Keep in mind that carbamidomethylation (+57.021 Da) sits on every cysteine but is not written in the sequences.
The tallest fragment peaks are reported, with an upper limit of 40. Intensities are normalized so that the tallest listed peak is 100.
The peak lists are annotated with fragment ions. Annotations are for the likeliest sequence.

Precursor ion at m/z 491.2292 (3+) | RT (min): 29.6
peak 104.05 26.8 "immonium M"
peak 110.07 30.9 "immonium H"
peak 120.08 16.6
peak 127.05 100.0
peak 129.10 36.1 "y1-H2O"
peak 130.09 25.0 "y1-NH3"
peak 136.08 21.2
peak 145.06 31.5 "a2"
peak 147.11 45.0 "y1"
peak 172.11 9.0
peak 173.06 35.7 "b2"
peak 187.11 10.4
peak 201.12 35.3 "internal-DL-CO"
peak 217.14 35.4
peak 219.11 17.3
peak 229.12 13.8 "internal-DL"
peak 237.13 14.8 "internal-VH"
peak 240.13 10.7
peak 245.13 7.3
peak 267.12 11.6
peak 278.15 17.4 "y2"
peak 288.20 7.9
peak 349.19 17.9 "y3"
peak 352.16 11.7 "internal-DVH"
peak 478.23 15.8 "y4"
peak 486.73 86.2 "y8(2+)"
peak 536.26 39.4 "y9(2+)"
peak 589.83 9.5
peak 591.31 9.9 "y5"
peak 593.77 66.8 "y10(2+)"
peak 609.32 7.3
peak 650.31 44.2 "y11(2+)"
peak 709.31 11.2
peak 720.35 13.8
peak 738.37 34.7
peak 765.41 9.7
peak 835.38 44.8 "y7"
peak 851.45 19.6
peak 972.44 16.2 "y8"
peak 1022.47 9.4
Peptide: GDLDVHDEIEAMK, probability 99%
Modified residues: none | Elemental formula: C61H98N16O24S | Theoretical neutral mass: 1470.6661 Da | Precursor mass error: -0.2 ppm | Intensity explained: 65% | Protein match: Major facilitator superfamily (MFS) profile domain-containing protein (NEZAVI_LOCUS5129, A0A9P0E691) | Residues: 246-258 | Protein's organism: Nezara viridula | Neutral mass: 1470.666 Da | Order not fixed by the main ion series: G1-D2, D7-E8

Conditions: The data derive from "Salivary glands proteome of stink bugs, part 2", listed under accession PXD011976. The biological source of the sample is Nezara viridula. Salivary gland proteomes of two phytophagous stink bugs, the invasive brown marmorated stink bug and the native southern green stink bug, were characterised by LC-MS/MS to compare salivary protein functions relevant to plant-insect interactions. This part of the dataset holds the southern green stink bug sample. Recorded for this sample: material: salivary glands; sex and stage: mature female; extract: soluble protein extract, trypsin digest. The sample was digested using trypsin. Analysis was carried out on Q Exactive Plus.